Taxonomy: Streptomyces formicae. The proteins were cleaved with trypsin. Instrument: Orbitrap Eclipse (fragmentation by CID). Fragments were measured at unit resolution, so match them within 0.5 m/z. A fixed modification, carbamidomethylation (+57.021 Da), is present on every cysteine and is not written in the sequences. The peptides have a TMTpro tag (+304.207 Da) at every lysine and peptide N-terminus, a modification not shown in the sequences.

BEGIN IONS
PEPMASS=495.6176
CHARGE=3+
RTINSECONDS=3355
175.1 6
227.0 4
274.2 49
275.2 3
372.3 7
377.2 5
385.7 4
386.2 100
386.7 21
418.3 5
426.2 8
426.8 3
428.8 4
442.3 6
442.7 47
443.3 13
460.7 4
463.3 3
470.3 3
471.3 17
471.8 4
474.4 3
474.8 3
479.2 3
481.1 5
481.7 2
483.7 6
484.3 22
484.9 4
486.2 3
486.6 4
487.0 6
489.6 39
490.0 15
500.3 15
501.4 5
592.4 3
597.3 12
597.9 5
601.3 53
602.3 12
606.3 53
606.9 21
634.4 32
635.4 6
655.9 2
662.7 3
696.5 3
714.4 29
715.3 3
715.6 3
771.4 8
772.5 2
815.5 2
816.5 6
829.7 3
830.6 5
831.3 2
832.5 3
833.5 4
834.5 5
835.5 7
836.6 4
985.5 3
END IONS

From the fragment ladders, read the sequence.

In neutral form, the 3+ precursor at m/z 495.6176 has a mass of 1483.831 Da.

y series, read from the C-terminus, starting from water plus a proton (19.018):
y1 175.1: +156.1 = R
y2 274.2: +99.1 = V
y4 500.3: +226.1 = possibly E + P, or L/I + L/I (order not shown)
y5 601.3: +101.0 = T
y6 714.4: +113.1 = L/I
How far from the last y ion to MH+? 770.4 = a gap (residues unknown)

We read the b series from the N-terminus, starting from a proton (1.007):
b1 418.3: +417.3 = L/I with the terminal +304.21
b3 634.4: +216.1 = possibly D + T, or E + S (order not shown)
b4 771.4: +137.0 = H
b6 985.5: +214.1 = possibly D + V, or L/I + T (order not shown)

Together the steps give L[gap 216.1]HLT[gap 226.1]VR, with each open stretch written as its mass. Leu and Ile weigh the same, so both are written L.

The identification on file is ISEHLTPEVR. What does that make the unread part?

216.1 = SE (calculated 216.075)
226.1 = PE (calculated 226.095)
The whole peptide comes to 1483.832 Da, against 1483.831 measured.

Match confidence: 99%
Interpreted peaks: 175.1: y1, 274.2: y2, 500.3: y4, 601.3: y5, 714.4: y6, 426.2: y7++, 418.3: b1, 634.4: b3, 771.4: b4, 442.7: b5++, 985.5: b6, 655.9: b9++, 833.5: y7-H2O, 484.3: b6-H2O++, 597.3: b8-H2O++, 386.2: b4++ or y3-NH3, 606.3: a3 or b8++, 489.6: parent-H2O+++, 501.4: y4 isotope, 602.3: y5 isotope, 635.4: b3 isotope, 715.3: y6 isotope, 772.5: b4 isotope